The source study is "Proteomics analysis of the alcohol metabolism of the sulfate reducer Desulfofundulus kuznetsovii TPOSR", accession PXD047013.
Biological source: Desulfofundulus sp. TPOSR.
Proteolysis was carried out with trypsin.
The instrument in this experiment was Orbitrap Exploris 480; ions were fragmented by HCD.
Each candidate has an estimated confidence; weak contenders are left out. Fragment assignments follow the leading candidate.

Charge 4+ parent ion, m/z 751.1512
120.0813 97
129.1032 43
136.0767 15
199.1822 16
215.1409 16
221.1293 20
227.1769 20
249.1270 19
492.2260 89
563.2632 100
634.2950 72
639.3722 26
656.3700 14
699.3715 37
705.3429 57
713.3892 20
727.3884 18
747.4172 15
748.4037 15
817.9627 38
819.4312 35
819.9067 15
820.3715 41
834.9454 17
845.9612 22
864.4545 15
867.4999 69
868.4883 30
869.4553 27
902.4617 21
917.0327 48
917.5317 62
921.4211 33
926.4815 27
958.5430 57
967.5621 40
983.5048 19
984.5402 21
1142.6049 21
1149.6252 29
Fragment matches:
492.2260,y4
563.2632,y5 +A
634.2950,y6 +A
705.3429,y7 +A
820.3715,y8 +D
921.4211,y9 +T
227.1769,b2 +LL
713.3892,b6
817.9627,b14^2
867.4999,b15^2 +V
917.0327,b16^2 +V
967.5621,b17^2 +T
958.5430,b17-H2O^2
199.1822,a2
221.1293,internal-TF-CO
249.1270,internal-TF
120.0813,immonium F
917.5317,b16^2 iso1
Proposed peptides: {"LLDEKNPVDLDRLLVVTFTDAAAGEMR": 0.90}
Calculated mass: 3000.5590 Da; Precursor error: +5.5 ppm; Explained intensity: 64%; From protein: ATP-dependent helicase/nuclease subunit A (addA, A0A1M6H9V7); Observed mass: 3000.576 Da; Order taken from the database: D3-N6, P7-L14, G24-R27